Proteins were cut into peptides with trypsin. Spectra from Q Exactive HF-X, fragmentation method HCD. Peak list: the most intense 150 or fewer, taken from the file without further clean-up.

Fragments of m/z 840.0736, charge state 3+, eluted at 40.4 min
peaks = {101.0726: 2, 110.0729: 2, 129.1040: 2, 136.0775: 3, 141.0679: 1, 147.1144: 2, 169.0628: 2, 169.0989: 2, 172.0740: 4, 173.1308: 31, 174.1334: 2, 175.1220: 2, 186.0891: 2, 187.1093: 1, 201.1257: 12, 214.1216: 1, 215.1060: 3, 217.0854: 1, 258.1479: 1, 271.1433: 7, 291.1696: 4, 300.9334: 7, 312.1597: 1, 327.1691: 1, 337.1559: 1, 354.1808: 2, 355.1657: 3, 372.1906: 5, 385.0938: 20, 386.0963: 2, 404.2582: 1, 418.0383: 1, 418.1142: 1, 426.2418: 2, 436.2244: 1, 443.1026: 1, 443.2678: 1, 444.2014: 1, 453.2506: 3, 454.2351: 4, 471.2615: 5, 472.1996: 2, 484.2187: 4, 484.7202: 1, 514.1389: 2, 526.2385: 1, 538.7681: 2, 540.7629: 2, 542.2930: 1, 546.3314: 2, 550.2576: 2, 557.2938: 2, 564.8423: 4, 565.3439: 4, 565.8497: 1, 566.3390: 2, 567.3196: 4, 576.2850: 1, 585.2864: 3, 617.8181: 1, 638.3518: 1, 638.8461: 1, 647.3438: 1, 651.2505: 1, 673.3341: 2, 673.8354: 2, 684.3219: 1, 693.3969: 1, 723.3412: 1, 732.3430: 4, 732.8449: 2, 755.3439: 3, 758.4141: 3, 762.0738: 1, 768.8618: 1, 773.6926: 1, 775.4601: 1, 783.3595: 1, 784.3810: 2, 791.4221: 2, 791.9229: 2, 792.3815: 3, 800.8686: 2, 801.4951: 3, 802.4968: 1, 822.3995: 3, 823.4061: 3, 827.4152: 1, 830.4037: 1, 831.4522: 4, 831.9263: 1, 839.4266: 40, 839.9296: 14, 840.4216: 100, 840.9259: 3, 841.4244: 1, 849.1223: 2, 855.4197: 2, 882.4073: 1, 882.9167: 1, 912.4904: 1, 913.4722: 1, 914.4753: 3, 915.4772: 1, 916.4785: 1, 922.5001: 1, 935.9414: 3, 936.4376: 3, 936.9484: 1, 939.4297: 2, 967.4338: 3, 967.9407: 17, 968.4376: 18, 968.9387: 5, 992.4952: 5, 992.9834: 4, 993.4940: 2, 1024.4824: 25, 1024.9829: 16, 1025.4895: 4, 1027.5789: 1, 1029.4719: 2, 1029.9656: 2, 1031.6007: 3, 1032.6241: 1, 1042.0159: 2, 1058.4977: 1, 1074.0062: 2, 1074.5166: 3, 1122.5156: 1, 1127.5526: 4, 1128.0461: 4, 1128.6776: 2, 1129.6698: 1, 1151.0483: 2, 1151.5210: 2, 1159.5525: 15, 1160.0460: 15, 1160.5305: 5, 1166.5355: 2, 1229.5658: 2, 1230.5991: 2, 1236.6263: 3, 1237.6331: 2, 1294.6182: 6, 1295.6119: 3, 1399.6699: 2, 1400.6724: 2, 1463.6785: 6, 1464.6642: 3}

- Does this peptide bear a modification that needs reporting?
  Yes. What should be reported: oxidation on M21.

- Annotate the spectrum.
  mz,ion
175.1220,y1 +R
784.3810,y6
1229.5658,y11
1463.6785,y13 +PH
732.3430,y13^2+
800.8686,y14^2+ +H
882.4073,y15^2+ +Y
939.4297,y16^2+ +N
967.9407,y17^2+ +G
1024.4824,y18^2+ +I
1074.0062,y19^2+ +V
1159.5525,y21^2+ +GN
201.1257,b2 +TV
258.1479,b3 +G
372.1906,b4 +N
471.2615,b5 +V
723.3412,y13-18^2+
935.9414,y17-64^2+
1042.0159,y19-64^2+
1122.5156,y20-17^2+
1127.5526,y21-64^2+
1151.0483,y21-17^2+
354.1808,b4-18
355.1657,b4-17
453.2506,b5-18
454.2351,b5-17
566.3390,b6-18
567.3196,b6-17
173.1308,a2
443.2678,a5
169.0989,internal-SV-18
172.0740,internal-GN
187.1093,internal-SV
214.1216,internal-NV
271.1433,internal-VGN
472.1996,internal-GNYH
110.0729,imm H
136.0775,imm Y
174.1334,a2 M+1
732.8449,y13^2+ M+1
882.9167,y15^2+ M+1
936.4376,y17-64^2+ M+1
968.4376,y17^2+ M+1
968.9387,y17^2+ M+2
1024.9829,y18^2+ M+1
1025.4895,y18^2+ M+2
1074.5166,y19^2+ M+1
1128.0461,y21-64^2+ M+1
1160.0460,y21^2+ M+1

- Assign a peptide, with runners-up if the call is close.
  TVGNVIGNYHPHGDSSVYEAM[Oxidation]VR
Conf.: very strong

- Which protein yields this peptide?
  DNA topoisomerase 4 subunit A (parC, A0AAW8RC34, Carnobacterium divergens), residues 68 to 90 (not unique: other genes encoding it, 2).